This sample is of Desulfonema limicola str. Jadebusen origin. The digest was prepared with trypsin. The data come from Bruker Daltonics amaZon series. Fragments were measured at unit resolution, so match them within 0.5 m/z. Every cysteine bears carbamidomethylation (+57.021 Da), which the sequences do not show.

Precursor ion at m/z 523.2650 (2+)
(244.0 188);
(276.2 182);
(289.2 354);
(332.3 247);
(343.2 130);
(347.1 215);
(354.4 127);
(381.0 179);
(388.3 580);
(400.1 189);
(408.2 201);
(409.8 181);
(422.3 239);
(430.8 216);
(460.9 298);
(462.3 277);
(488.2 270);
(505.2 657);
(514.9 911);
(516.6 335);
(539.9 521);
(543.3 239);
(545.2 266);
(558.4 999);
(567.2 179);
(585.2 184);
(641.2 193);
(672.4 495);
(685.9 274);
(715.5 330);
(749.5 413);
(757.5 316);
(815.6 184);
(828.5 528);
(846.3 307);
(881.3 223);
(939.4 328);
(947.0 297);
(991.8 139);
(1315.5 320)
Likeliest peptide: DDEQGIVAAK
Match confidence: 0.99
Modified residues: none
Theoretical neutral mass: 1044.5088 Da
Precursor mass error: +6.4 ppm
Protein match: Leucine-binding domain-containing protein (dnl_52680, A0A975BCE6)
Protein positions: 143-152
Organism: Desulfonema limicola
Measured neutral mass: 1044.515 Da
Order not shown by the fragments: E3-Q4, A9-K10
Fragment matches:
(244.0 188) unassigned;
(276.2 182) unassigned;
(289.2 354) y3;
(332.3 247) a3;
(343.2 130) unassigned;
(347.1 215) unassigned;
(354.4 127) unassigned;
(381.0 179) unassigned;
(388.3 580) y4;
(400.1 189) unassigned;
(408.2 201) y8^2;
(409.8 181) unassigned;
(422.3 239) unassigned;
(430.8 216) unassigned;
(460.9 298) unassigned;
(462.3 277) unassigned;
(488.2 270) b4;
(505.2 657) unassigned;
(514.9 911) unassigned;
(516.6 335) unassigned;
(539.9 521) unassigned;
(543.3 239) unassigned;
(545.2 266) b5;
(558.4 999) y6;
(567.2 179) unassigned;
(585.2 184) unassigned;
(641.2 193) b6-17;
(672.4 495) unassigned;
(685.9 274) unassigned;
(715.5 330) unassigned;
(749.5 413) unassigned;
(757.5 316) b7;
(815.6 184) y8;
(828.5 528) b8;
(846.3 307) unassigned;
(881.3 223) b9-18;
(939.4 328) unassigned;
(947.0 297) unassigned;
(991.8 139) unassigned;
(1315.5 320) unassigned